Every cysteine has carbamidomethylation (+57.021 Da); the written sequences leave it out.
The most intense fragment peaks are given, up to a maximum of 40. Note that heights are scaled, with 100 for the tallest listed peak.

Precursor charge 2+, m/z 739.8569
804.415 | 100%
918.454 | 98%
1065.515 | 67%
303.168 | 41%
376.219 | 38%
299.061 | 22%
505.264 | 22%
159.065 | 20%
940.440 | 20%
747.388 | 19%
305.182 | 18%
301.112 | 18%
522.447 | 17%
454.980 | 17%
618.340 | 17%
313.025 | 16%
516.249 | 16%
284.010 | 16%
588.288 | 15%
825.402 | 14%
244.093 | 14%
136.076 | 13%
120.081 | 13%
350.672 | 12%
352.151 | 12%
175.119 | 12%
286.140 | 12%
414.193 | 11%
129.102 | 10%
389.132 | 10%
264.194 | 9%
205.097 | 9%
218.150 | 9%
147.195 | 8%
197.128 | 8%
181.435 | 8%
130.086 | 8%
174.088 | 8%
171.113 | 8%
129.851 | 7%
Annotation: 804.415 y8; 918.454 y9; 1065.515 y10; 376.219 y4; 505.264 y5; 747.388 y7; 305.182 y3; 301.112 GDQ internal; 618.340 y6; 588.288 y11-H2O^2; 244.093 DQ internal; 120.081 immonium F; 286.140 b3; 129.102 y1-H2O; 218.150 y2; 130.086 y1-NH3; 171.113 b2
Call: LGDQFNGELEASAK (near certain)
PTMs: none | Formula: C63H99N17O24 | Precursor mass error: -3.8 ppm | Explained intensity: 60% | Backbone bonds with an ion: 11 of 13 | Taxon: Homo sapiens | Observed mass: 1477.699 Da

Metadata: Species: Homo sapiens. Precursors were fragmented using HCD.